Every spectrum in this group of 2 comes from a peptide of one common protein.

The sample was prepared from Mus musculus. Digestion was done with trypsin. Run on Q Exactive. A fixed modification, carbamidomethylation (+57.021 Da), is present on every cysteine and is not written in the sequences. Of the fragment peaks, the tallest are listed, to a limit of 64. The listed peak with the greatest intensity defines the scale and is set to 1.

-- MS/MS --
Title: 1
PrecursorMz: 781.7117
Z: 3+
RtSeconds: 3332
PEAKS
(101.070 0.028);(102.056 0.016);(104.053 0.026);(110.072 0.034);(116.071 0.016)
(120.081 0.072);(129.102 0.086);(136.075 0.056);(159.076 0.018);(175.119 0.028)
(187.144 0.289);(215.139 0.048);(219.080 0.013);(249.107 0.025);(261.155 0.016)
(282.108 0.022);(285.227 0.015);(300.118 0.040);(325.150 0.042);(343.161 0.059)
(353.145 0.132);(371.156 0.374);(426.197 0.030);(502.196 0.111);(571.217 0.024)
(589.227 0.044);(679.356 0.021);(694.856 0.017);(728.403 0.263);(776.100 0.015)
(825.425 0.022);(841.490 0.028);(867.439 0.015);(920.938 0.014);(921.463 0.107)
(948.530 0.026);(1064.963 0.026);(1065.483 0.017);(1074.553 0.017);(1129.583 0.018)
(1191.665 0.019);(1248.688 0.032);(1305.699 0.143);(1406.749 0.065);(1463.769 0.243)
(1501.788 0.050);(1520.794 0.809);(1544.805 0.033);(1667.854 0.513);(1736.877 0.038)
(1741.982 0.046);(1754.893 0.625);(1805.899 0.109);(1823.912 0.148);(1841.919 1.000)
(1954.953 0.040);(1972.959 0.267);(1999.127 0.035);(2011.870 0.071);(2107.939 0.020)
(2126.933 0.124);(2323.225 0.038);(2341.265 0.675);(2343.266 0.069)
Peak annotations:
* 101.07 = immonium Q
* 104.05 = immonium M
* 120.08 = immonium F
* 159.08 = int SA
* 175.12 = y1
* 219.08 = int MS
* 282.11 = b3-H2O
* 300.12 = b3
* 343.16 = a4
* 353.15 = b4-H2O
* 371.16 = b4
* 502.20 = b5
* 571.22 = b6-H2O
* 589.23 = b6
* 679.36 = y7
* 825.43 = y18-H2O++
* 921.46 = y20++
* 948.53 = y9
* 1191.67 = y12
* 1248.69 = y13
* 1305.70 = y14
* 1406.75 = y15
* 1463.77 = y16
* 1520.79 = y17
* 1667.85 = y18
* 1736.88 = y19-H2O
* 1754.89 = y19
* 1823.91 = y20-H2O
* 1841.92 = y20
* 1954.95 = y21-H2O
* 1972.96 = y21
Peptide candidates:
- [Gln->pyro-Glu]-QTSAMSSFGGTGGGSVRIGSGGVFR (99%)

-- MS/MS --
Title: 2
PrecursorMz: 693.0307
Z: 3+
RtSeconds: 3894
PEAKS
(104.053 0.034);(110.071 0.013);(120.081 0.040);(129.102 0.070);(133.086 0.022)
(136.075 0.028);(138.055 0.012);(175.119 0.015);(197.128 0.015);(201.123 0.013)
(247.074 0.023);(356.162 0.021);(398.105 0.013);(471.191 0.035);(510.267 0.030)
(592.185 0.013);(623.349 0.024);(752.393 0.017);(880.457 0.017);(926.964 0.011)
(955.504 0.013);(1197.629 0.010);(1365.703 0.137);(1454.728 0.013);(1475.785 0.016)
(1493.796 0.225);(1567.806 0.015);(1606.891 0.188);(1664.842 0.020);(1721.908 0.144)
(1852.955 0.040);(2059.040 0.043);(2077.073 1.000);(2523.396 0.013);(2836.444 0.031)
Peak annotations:
* 104.05 = immonium M
* 136.08 = immonium Y
* 175.12 = y1
* 197.13 = a2
* 247.07 = int MD
* 356.16 = b3
* 471.19 = b4
* 510.27 = y4
* 623.35 = y5
* 752.39 = y6
* 880.46 = y7
* 955.50 = b8
* 1197.63 = b10
* 1365.70 = y11
* 1454.73 = b12
* 1475.79 = y12-H2O
* 1493.80 = y12
* 1567.81 = b13
* 1606.89 = y13
* 1721.91 = y14
* 1852.96 = y15
* 2077.07 = prec
Peptide candidates:
- [Gln->pyro-Glu]-QLMDIKSRLEQEIATYR (99%)

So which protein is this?
Keratin, type I cytoskeletal 19 (Krt19, P19001).

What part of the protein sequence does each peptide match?
QTSAMSSFGGTGGGSVRIGSGGVFR (8-32), QLMDIKSRLEQEIATYR (368-384).

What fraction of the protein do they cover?
10% (42 of 403 residues).